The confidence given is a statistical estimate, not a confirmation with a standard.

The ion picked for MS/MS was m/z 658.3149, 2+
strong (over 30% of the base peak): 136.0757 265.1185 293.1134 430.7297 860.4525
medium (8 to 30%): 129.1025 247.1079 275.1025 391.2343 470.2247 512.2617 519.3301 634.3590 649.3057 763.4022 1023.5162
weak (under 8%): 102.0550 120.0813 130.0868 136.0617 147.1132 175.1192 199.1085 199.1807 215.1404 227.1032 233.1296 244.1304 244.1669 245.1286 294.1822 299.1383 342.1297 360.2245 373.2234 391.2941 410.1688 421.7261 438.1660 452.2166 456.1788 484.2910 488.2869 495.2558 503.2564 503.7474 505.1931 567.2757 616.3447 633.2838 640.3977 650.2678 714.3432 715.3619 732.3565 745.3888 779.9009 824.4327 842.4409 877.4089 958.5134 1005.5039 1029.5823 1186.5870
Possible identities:
- EYYPEDKPFK: 99%
Modifications: none
Error: +1.5 ppm
Share of listed intensity explained: 90%
Protein match: Lactoylglutathione lyase family protein (Celly_0367, F0RI76)
Position in protein: 138-147
Species: Cellulophaga lytica
Observed mass: 1314.615 Da
Order not fixed by the main ion series: none
Ions assigned: a1 = 102.06 | imm(F) = 120.08 | y1-18 = 129.10 | y1-17 = 130.09 | imm(Y) = 136.08 | y1 = 147.11 | int. PE-28 = 199.11 | int. PE = 227.10 | int. DK = 244.13 | int. PF = 245.13 | a2 = 265.12 | b2-18 = 275.10 | b2 = 293.11 | y2 = 294.18 | int. PED = 342.13 | y3-18 = 373.22 | y3 = 391.23 | y7-18(2+) = 421.73 | y7(2+) = 430.73 | b3-18 = 438.17 | b3 = 456.18 | int. PEDK = 470.22 | y8-18(2+) = 503.26 | y8-17(2+) = 503.75 | int. YPED = 505.19 | y8(2+) = 512.26 | y4 = 519.33 | int. PEDKP = 567.28 | y5-18 = 616.34 | y5 = 634.36 | p-18(2+) = 649.31 | int. PEDKPF = 714.34 | y6-18 = 745.39 | y6 = 763.40 | y7-18 = 842.44 | y7 = 860.45 | y8-18 = 1005.50 | y8 = 1023.52 | y9 = 1186.59

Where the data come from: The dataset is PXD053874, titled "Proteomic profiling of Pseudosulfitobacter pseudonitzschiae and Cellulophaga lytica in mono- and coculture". The study covers Cellulophaga lytica and Pseudosulfitobacter pseudonitzschiae. Conditions of this sample: material: cells from agar colonies; medium: RMAR agar (1.2% agar). Digestion was done with trypsin. Fragmentation: HCD; instrument: Orbitrap Exploris 480.